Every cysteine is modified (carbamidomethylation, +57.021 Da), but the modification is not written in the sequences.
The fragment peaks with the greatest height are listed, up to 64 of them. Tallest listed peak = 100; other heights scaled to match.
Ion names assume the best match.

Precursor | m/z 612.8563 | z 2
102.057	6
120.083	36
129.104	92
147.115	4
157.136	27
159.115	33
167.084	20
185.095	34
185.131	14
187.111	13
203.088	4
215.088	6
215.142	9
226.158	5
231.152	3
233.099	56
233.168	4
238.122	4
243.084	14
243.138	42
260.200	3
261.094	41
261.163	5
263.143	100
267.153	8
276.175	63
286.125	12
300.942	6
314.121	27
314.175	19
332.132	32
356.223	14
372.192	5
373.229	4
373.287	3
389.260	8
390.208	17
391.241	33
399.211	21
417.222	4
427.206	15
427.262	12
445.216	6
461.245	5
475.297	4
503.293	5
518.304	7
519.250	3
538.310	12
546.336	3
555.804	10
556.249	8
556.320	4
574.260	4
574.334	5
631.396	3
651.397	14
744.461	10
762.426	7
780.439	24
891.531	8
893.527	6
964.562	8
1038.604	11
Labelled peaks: 129.104 [y(1)-H2O], 120.083 [imm(F)], 159.115 [a(2)], 187.111 [b(2)], 1038.604 [y(8)], 744.461 [y(6)], 891.531 [y(7)], 102.057 [imm(E)], 147.115 [y(1)], 260.200 [y(2)], 373.287 [y(3)]
Candidates:
1. SVFFEELLLK	highly likely
Molecular formula: C60H93N11O16
Theoretical neutral mass: 1223.6802 Da
Cleavages seen: 6 of 9
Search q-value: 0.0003
Source protein: DNA phosphorothioation-dependent restriction protein DptF (dptF, A0A1D2LKS2)
Taxon: Brochothrix thermosphacta
Residues whose order the peaks leave open: S1-V2, E5-L7

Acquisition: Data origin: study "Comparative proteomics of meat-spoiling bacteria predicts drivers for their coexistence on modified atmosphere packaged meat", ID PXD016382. The proteins were cleaved with trypsin. Fragmentation was carried out by HCD, with Q Exactive HF-X as the instrument.